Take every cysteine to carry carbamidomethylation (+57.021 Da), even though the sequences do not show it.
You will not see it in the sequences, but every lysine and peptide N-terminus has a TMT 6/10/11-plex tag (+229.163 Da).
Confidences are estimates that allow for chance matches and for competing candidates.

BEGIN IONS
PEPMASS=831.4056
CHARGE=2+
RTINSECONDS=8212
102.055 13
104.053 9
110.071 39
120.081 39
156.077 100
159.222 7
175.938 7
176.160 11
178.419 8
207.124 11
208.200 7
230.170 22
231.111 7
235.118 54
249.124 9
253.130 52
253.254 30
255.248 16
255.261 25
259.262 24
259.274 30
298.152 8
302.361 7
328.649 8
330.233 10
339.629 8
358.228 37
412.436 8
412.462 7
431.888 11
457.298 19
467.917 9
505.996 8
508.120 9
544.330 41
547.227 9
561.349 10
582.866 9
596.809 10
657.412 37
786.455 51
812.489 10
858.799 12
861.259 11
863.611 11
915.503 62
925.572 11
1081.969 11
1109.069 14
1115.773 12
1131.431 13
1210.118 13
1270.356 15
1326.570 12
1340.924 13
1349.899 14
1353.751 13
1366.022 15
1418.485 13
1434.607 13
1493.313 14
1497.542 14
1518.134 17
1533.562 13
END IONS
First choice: QVSLEEFESMPH - 99%
Modified residues: only the fixed ones | Elemental formula: C70[13C]4H113N16[15N]O24S | Calculated mass: 1660.7970 Da | Error: -0.2 ppm | Intensity explained: 49% | Bond coverage: 8 of 11 | Source protein: Transglutaminase-like domain-containing protein (MGAL_10B086807, A0A8B6H439) | Protein positions: 833-844 | Species: Mytilus galloprovincialis | Measured neutral mass: 1660.797 Da | Cleavage: one end was not made by the enzyme
Ions assigned:
ion	m/z
E immonium	102.06
M immonium	104.05
H immonium	110.07
F immonium	120.08
y1+	156.08
intact tag	230.17
y2-H2O+	235.12
y2+	253.13
a1+	330.23
b1+	358.23
b2+	457.30
b3+	544.33
b4+	657.41
b5+	786.46
b6+	915.50

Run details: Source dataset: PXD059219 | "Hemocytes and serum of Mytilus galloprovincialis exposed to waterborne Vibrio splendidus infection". This one is from Mytilus galloprovincialis. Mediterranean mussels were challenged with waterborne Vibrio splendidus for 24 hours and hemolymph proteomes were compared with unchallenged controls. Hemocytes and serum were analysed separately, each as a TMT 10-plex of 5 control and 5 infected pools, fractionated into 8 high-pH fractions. The sample: run type: fraction series; material: hemocytes; tmt mix: 5 control and 5 Vibrio splendidus infected pools; fraction: high pH fraction 3. enzyme=trypsin. Instrument | LTQ Orbitrap Elite.